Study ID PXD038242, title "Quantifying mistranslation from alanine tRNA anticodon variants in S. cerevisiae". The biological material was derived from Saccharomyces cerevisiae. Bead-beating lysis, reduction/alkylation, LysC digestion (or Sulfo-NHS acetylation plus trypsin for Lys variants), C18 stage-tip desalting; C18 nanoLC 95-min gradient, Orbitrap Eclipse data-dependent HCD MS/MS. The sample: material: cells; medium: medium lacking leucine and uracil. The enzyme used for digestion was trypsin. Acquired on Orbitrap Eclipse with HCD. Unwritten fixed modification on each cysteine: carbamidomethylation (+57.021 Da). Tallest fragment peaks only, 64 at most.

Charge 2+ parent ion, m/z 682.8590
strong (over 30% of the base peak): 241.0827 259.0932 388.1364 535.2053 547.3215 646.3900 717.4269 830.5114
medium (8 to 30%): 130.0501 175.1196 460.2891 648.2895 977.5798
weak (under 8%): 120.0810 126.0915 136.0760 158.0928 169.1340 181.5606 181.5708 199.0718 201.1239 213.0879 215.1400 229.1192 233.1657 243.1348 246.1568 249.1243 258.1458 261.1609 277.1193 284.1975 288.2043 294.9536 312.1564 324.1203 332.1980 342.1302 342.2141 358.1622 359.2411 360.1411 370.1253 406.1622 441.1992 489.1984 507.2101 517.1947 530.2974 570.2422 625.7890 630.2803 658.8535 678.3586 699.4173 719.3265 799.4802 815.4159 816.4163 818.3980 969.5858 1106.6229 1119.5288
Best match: [Acetyl]-SEEFIAVSTLAR [very high, 99%]
Modified residues: acetylation on the N-terminus
Elemental formula: C60H97N15O21
Calculated monoisotopic mass: 1363.6983 Da
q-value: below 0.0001
Measured neutral mass: 1363.703 Da
Order taken from the database: none
Fragment annotation:
mz,ion
717.43,y7
388.14,b3
830.51,y8
547.32,y5
646.39,y6
535.21,b4
241.08,b2-H2O
259.09,b2
977.58,y9
648.29,b5
460.29,y4
175.12,y1
130.05,b1
719.33,b6
1106.62,y10
246.16,y2
370.13,b3-H2O
507.21,a4
120.08,immonium F
359.24,y3
233.17,int FI-CO
517.19,b4-H2O
406.16,int EEF
360.14,a3
261.16,int FI
630.28,b5-H2O
277.12,int EF
699.42,y7-H2O
258.15,int AVS
818.40,b7
249.12,int EF-CO
342.21,y3-NH3
332.20,int FIA
284.20,int IAV
530.30,y5-NH3
158.09,y1-NH3
215.14,int TL